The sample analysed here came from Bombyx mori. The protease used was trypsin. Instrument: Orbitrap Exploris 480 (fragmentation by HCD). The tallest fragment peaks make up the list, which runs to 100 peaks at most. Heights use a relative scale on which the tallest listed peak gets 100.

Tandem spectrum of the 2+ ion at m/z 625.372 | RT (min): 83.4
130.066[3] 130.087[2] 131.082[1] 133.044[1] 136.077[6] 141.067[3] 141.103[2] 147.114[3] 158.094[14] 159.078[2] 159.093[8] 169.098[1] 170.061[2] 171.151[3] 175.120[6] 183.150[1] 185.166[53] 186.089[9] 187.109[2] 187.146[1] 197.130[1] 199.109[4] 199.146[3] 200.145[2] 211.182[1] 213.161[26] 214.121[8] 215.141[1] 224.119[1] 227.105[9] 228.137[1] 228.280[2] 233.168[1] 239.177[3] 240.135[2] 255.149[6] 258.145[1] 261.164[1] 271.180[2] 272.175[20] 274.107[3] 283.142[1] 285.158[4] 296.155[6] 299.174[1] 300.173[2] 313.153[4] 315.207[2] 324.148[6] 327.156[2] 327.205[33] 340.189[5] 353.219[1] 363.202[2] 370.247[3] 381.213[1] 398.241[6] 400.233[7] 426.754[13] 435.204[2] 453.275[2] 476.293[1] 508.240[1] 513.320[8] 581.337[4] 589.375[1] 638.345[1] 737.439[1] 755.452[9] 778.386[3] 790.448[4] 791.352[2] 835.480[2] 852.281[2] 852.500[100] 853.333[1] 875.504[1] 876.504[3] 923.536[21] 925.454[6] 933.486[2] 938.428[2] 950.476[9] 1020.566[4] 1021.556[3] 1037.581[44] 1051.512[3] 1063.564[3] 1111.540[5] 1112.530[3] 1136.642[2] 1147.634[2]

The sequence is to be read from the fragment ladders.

The precursor ion at m/z 625.372 carries charge 2+, so its neutral mass is 1248.729 Da.

y series read C-terminus first; origin at water plus a proton (19.018):
y1 175.120: +156.102 = R
y2 272.175: +97.055 = P
y3 400.233: +128.058 = Q
y4 513.320: +113.087 = L/I
y6 755.452: +242.132 = a gap consistent with E + L/I, or K + N
y7 852.500: +97.048 = P
y8 923.536: +71.036 = A
y9 1037.581: +114.045 = N
y10 1136.642: +99.061 = V
MH+ exceeds the last y ion by 113.09, corresponding to L/I

b ladder as read from the N-terminus, with a proton (1.007) as the base:
b2 213.161: +212.154 = a gap consistent with L/I + V
b3 327.205: +114.044 = N
b4 398.241: +71.036 = A

That gives LVNAP[242.132]LQPR; these steps do not settle the rest. Each L may be isoleucine.

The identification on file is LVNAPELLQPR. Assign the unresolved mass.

EL accounts for the 242.132 gap (calc. 242.127).
Calculated mass 1248.719 Da; observed 1248.729 Da.

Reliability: very high, 99%
Assignments: 141.103 is int AP-CO; 158.094 is y1-NH3; 169.098 is int AP; 175.120 is y1; 185.166 is a2; 186.089 is int NA; 199.109 is int PE-CO; 213.161 is b2; 214.121 is int VN; 227.105 is int PE; 255.149 is y2-NH3; 272.175 is y2; 283.142 is int NAP; 285.158 is int VNA; 327.205 is b3; 340.189 is int PEL; 370.247 is a4; 381.213 is b4-NH3; 398.241 is b4; 400.233 is y3; 426.754 is y7²⁺; 453.275 is int PELL; 513.320 is y4; 581.337 is int PELLQ; 737.439 is y6-H2O; 755.452 is y6; 835.480 is y7-NH3; 852.500 is y7; 923.536 is y8; 1037.581 is y9; 1136.642 is y10